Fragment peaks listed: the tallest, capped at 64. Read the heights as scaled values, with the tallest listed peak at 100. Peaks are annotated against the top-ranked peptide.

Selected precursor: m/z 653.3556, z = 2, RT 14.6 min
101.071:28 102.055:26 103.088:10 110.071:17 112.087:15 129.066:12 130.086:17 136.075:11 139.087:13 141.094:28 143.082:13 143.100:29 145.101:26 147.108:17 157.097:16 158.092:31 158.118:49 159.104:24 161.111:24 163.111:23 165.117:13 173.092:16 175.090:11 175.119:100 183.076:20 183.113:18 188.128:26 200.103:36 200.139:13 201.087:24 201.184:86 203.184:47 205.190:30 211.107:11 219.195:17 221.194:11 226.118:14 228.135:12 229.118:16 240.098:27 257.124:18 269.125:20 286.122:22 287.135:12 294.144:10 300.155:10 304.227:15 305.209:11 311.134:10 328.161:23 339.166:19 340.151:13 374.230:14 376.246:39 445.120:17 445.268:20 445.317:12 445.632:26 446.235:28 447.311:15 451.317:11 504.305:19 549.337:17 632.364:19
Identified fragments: Imm-Q (101.071); Imm-E (102.055); Imm-R-NH3 (112.087); y1-NH3 (158.092); y1 (175.119); y2-NH3 (287.135); cleaved tag (305.209); b1 (376.246); y4 (446.235); b2 (504.305); b3 (632.364)
Shortlist:
1) [iTRAQ8plex]-AQQVEAAER (prob. 99%)
Modifications: an iTRAQ 8-plex tag on the N-terminus
Chemical formula: C47[13C]7H92N17[15N]O19
Precursor error: -1.9 ppm
Intensity explained: 24%
Source protein: Plectin (Plec, P30427)
Neutral mass: 1304.697 Da
Stretches of unproven order: V4-E5, A6-E8

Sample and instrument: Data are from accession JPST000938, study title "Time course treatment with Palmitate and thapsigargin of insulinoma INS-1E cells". Material from Rattus rattus was analysed. Experimental condition: material: INS-1E insulinoma cells; strain: INS-1E. Peptides were produced with trypsin as the protease. Acquisition: HCD on LTQ Orbitrap Velos.